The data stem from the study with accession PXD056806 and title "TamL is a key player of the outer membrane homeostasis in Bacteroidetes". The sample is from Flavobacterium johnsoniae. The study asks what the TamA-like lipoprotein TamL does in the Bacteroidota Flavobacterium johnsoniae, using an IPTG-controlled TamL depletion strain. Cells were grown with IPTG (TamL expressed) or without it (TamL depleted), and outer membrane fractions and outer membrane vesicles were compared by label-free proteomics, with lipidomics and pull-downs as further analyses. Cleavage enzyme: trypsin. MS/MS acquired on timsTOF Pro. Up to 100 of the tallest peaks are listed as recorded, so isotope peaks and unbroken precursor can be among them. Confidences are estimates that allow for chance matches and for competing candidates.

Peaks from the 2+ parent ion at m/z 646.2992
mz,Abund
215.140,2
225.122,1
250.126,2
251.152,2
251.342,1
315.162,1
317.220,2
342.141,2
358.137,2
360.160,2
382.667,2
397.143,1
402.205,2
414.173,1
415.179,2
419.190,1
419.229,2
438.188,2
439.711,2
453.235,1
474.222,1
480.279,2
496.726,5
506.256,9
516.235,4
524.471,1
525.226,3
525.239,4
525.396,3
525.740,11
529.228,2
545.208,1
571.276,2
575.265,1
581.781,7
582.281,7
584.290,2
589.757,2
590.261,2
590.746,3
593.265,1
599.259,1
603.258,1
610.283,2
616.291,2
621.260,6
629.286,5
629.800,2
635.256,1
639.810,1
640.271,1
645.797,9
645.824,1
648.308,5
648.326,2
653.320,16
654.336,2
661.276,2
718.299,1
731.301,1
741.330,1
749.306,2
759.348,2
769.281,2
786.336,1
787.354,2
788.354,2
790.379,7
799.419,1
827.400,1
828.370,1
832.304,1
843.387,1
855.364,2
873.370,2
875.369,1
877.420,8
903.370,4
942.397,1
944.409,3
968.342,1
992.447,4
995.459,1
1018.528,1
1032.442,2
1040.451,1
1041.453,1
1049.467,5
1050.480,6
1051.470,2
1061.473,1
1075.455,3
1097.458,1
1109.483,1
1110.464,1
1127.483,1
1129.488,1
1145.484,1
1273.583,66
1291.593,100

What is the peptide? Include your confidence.
EIGDSHFSSNAK
ID confidence: confident

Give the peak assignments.
  1291.593 prec
  653.320 y6
  506.256 y5
  877.420 y8
  582.281 y11++ isotope
  581.781 y11++
  790.379 y7
  1050.480 y10 isotope
  621.260 b6-H2O
  496.726 y9++
  1049.467 y10
  525.239 y10++
  992.447 y9
  516.235 y10-H2O++
  855.364 b8-H2O
  419.229 y4
  215.140 a2
  1032.442 y10-NH3
  402.205 y4-NH3
  415.179 b4
  873.370 b8
  942.397 b9-H2O
  1145.484 b11
  225.122 b2-H2O
  397.143 int. GDSH
  786.336 b7
  315.162 y3-NH3
  1127.483 b11-H2O

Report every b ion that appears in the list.
b4, b7, b8 and b11.

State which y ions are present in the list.
y4, y5, y6, y7, y8, y9, y10 and y11.

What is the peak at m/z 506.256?
For m/z 506.256, the assignment is y5: the last 5 residues (SSNAK), charge 1+.

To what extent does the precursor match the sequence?
The error is -0.2 ppm, given a calculated m/z of 646.2993.